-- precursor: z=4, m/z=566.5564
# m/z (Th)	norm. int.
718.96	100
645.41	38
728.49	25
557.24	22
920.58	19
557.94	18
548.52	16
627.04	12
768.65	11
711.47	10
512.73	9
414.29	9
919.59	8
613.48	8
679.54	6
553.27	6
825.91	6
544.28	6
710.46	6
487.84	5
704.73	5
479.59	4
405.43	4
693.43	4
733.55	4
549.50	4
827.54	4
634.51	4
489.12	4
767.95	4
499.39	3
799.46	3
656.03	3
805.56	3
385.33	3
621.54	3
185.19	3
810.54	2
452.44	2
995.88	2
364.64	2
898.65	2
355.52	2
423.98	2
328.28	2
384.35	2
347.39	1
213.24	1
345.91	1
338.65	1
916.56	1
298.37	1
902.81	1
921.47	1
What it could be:
  GNK(+8)VNIVK(+8)GEAYFVDNNSLR(+10) - 99%
Modified residues: a heavy SILAC label on K3, a heavy SILAC label on K8 and a heavy SILAC label on R20 | Chemical formula: C80[13C]18H157N21[15N]8O31 | Calculated monoisotopic mass: 2262.1967 Da | Error: -0.1 ppm | Cleavages seen: 9 of 19 | Residues whose order the peaks leave open: G1-I6, K8-Y12, S18-L19
Fragment annotation: {"y1": 185.19, "y3": 385.33, "y7 2+": 414.29, "y8 2+": 487.84, "y4": 499.39, "b14 3+": 512.73, "y5": 613.48, "b6": 634.51, "b12 2+": 645.41, "y6-NH3": 711.47, "b13 2+": 718.96, "y6": 728.49, "b7": 733.55, "b14 2+": 768.65, "y7-NH3": 810.54, "y7": 827.54}

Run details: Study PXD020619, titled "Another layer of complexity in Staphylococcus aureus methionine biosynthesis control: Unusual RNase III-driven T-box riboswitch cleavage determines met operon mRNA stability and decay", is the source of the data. The material is from Staphylococcus aureus subsp. aureus str. Newman. Sample conditions: strain: Newman; material: cells; medium: chemically defined medium without methionine; treatment: methionine addition after methionine deprivation; dose: 10 mM methionine. The peptides result from digestion with trypsin. Low-resolution MS/MS; allow 0.5 m/z on fragment masses.